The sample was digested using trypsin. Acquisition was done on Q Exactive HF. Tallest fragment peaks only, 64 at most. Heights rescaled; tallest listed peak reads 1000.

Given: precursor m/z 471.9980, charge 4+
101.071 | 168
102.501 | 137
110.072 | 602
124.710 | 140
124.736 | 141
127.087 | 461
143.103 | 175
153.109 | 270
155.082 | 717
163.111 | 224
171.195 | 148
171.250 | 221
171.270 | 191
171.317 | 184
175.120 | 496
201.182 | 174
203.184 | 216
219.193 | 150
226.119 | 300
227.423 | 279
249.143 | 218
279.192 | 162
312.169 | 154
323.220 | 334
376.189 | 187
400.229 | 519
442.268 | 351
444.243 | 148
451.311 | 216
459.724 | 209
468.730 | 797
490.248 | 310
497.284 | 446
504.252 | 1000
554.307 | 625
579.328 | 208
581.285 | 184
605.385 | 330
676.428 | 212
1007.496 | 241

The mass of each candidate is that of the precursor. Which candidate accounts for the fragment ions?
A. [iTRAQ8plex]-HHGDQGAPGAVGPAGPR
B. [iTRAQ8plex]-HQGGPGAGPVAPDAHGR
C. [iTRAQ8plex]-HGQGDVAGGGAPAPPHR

Result: A, [iTRAQ8plex]-HHGDQGAPGAVGPAGPR. Number of matched b and y ions: 12 for A, 2 for B and 3 for C.

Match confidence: 99%
Assignments:
101.071,Imm-Q
110.072,Imm-H
127.087,PG-CO internal
155.082,PG internal
175.120,y1
226.119,GAP internal
249.143,y5++
312.169,y3-NH3
376.189,b4++
400.229,y4
442.268,b1
459.724,b6-H2O++
468.730,b6++
497.284,y5
504.252,b7++
554.307,y6
579.328,b2
581.285,b9++
1007.496,b7